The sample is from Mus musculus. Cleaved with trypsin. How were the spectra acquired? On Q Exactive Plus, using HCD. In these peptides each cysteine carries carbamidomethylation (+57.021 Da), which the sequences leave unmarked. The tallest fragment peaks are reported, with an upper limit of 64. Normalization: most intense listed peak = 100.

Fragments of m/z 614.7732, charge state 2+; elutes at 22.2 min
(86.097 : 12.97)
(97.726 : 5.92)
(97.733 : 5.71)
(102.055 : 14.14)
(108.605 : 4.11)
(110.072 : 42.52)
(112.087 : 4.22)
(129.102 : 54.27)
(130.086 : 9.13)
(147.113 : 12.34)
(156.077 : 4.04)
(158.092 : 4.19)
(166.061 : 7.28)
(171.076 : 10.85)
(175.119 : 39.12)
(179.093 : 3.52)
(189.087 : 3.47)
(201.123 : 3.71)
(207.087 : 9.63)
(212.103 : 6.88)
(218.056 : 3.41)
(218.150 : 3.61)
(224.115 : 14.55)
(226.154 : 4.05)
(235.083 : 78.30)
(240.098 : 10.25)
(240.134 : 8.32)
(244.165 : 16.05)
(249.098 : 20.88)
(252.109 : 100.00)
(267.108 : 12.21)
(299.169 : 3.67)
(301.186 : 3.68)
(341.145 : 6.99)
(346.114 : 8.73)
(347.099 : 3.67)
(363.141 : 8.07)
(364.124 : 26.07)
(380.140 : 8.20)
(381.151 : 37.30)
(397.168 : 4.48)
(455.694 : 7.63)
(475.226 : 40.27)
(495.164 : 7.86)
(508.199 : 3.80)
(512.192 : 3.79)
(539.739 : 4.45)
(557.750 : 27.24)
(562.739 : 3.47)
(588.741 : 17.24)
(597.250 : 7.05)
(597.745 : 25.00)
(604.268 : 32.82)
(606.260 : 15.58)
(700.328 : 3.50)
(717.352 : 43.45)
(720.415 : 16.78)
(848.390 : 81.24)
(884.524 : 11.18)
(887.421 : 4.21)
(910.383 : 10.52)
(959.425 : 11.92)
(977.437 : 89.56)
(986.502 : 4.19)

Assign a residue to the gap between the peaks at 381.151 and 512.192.
The distance between the peaks is 131.041, which fits the residue mass of methionine (M), 131.040.

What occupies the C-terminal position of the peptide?
Arginine [R].

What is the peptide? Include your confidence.
NHEMLEGNER 99%

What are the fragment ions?
86.097 L/I immonium, 102.055 E immonium, 110.072 H immonium, 112.087 R-17 immonium, 158.092 y1-17, 175.119 y1, 224.115 a2, 235.083 b2-17, 249.098 internal HE-18, 252.109 b2, 267.108 internal HE, 363.141 b3-18, 364.124 b3-17, 381.151 b3, 397.168 b7-18^2, 475.226 y4, 495.164 b4-17, 512.192 b4, 557.750 y9^2, 604.268 y5, 606.260 p-17^2, 700.328 y6-17, 717.352 y6, 848.390 y7, 959.425 y8-18, 977.437 y8

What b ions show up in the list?
b2, b3 and b4.

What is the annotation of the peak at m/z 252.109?
m/z 252.109 is b2: the first 2 residues (NH), charge 1+.

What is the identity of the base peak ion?
m/z 252.109 corresponds to b2, i.e. the first 2 residues (NH), charge 1+.

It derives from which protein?
Glutamate receptor 2 (Gria2, P23819), residues 432 to 441.